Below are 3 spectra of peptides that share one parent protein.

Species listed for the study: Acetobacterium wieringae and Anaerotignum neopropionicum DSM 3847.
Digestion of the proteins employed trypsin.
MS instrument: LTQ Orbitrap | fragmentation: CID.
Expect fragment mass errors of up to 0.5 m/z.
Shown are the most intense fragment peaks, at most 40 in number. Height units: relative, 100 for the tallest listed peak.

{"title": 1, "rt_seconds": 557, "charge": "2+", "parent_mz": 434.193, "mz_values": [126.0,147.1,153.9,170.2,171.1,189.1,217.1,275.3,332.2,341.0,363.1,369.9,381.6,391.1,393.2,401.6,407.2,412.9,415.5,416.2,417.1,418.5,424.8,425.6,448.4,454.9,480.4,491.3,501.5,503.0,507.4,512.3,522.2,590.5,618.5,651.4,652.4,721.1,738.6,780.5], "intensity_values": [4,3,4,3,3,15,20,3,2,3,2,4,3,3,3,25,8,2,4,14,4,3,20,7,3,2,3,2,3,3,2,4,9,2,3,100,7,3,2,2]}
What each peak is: 147.1: y1, 407.2: y3, 522.2: y4, 651.4: y5, 780.5: y6, 217.1: b2, 189.1: a2, 652.4: y5 13C
What it could be:
1) SEEDM[Oxidation]IK: 0.99

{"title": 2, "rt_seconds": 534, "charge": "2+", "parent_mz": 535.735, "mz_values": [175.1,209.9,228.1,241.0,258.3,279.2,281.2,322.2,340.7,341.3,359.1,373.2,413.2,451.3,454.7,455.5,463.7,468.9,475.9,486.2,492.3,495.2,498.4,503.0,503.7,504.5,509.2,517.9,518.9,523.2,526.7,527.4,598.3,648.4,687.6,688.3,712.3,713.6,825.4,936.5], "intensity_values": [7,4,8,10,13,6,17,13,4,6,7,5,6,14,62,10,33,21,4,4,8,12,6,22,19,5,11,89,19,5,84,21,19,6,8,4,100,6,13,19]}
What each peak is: 175.1: y1, 322.2: y2, 451.3: y3, 598.3: y4, 712.3: y5, 825.4: y6, 413.2: y6++, 463.7: y7++, 454.7: y7-H2O++, 498.4: y8-H2O++, 228.1: b3-H2O, 341.3: b4-H2O, 526.7: prec-H2O++
What it could be:
1) GSTLNM[Oxidation]EM[Oxidation]R: 0.99

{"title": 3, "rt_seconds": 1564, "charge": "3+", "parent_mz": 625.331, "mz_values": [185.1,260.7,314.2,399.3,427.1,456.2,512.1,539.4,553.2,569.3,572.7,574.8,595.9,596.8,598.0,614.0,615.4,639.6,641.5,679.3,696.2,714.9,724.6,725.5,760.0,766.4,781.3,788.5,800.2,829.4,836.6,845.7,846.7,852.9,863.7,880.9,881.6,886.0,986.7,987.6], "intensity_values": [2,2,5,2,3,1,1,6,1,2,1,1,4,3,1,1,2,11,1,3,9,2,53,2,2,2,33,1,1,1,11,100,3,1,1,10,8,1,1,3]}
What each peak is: 539.4: y9++, 595.9: y10++, 639.6: y11++, 696.2: y12++, 724.6: y13++, 781.3: y14++, 845.7: y15++, 880.9: y16++, 314.2: b3, 427.1: b4, 836.6: y15-H2O++
What it could be:
1) LAEIGLSLSQEEEKAKE: 0.99

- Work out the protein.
  DNA-directed RNA polymerase subunit alpha (rpoA, A0A1F2PLK1, Acetobacterium wieringae).

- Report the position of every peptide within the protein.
  GSTLNMEMR (133-141), SEEDMIK (281-287), LAEIGLSLSQEEEKAKE (303-319).

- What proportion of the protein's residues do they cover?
  The protein has 319 residues and they cover 33 of them (10%).